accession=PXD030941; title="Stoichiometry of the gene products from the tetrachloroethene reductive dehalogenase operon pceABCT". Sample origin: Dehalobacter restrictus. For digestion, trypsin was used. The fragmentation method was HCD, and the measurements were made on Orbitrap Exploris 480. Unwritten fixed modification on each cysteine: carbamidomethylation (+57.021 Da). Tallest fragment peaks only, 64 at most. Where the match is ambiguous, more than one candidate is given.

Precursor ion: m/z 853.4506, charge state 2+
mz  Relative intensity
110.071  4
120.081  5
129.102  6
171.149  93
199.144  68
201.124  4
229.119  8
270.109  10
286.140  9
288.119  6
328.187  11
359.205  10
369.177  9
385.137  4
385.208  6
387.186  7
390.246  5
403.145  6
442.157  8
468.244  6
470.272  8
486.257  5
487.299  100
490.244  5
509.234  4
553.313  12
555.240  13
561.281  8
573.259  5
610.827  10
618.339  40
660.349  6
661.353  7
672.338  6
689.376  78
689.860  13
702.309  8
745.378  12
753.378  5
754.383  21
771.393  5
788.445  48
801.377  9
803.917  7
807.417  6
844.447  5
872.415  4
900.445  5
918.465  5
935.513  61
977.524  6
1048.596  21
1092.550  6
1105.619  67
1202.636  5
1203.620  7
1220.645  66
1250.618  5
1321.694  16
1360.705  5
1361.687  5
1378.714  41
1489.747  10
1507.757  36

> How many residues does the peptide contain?
Residue count: 16.

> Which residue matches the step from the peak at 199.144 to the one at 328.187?
Measured gap 129.043 versus residue mass 129.043: a match to glutamate (E).

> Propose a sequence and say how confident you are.
VVEGTN(+0.98)GLFVAMPSRK
Confidence: confident, 99%
Lower-ranked matches: -

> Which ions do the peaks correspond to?
120.081: imm. F, 129.102: y1-H2O, 171.149: a2, 199.144: b2, 201.124: int(VE-CO), 229.119: int(VE), 270.109: int(EGT-H2O), 286.140: int(VEG), 288.119: int(EGT), 328.187: b3, 385.208: b4, 387.186: int(VEGT), 390.246: y3, 403.145: int(EGTN(+0.98)), 468.244: b5-H2O, 470.272: y4-NH3, 486.257: b5, 487.299: y4, 553.313: y10^2, 610.827: y11^2, 618.339: y5, 661.353: y12^2, 689.376: y6, 689.860: y13^2, 745.378: y14-H2O^2, 753.378: b8-H2O, 754.383: y14^2, 771.393: b8, 788.445: y7, 803.917: y15^2, 844.447: precursor-H2O^2, 900.445: b9-H2O, 918.465: b9, 935.513: y8, 1048.596: y9, 1105.619: y10, 1202.636: y11-H2O, 1203.620: y11-NH3, 1220.645: y11, 1321.694: y12, 1360.705: y13-H2O, 1361.687: y13-NH3, 1378.714: y13, 1489.747: y14-H2O, 1507.757: y14

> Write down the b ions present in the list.
b2, b3, b4, b5, b8 and b9.

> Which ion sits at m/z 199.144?
That peak, m/z 199.144, is b2: the first 2 residues (VV), charge 1+.

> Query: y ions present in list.
y3, y4, y5, y6, y7, y8, y9, y10, y11, y12, y13, y14 and y15.